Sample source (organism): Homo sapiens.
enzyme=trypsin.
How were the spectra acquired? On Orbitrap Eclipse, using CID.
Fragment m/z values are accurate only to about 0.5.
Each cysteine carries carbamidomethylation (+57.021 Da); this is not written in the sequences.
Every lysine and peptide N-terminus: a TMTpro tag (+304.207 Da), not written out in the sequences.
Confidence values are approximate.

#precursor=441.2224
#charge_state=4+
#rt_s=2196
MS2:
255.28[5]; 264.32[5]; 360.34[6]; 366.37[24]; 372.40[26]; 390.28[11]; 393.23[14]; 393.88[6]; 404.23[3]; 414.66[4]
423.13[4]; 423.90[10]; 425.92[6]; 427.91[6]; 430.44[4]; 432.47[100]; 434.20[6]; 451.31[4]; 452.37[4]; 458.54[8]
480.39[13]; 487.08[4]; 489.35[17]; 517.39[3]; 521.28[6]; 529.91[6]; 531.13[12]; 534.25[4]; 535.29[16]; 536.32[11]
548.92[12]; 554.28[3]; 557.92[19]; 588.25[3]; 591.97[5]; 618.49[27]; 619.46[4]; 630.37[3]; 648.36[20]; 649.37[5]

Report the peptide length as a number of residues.
Peptide length = 12 residues.

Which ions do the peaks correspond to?
372.40 = y9^3+, 390.28 = y3, 393.23 = b4^2+, 423.90 = y7^2+, 434.20 = b1, 458.54 = b9^3+ or b5^2+, 480.39 = y8-H2O^2+, 489.35 = y8^2+, 535.29 = b2, 548.92 = y9-H2O^2+, 557.92 = y9^2+, 618.49 = b8^2+, 630.37 = b3-H2O, 648.36 = b3, 649.37 = b3 iso1

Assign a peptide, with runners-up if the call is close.
ETIHMFGDHTNR
Est. probability: 99%
Other candidates: none close

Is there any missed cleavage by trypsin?
No missed cleavages.

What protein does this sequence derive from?
WD and tetratricopeptide repeats protein 1 (WDTC1, Q8N5D0), residues 125 to 136.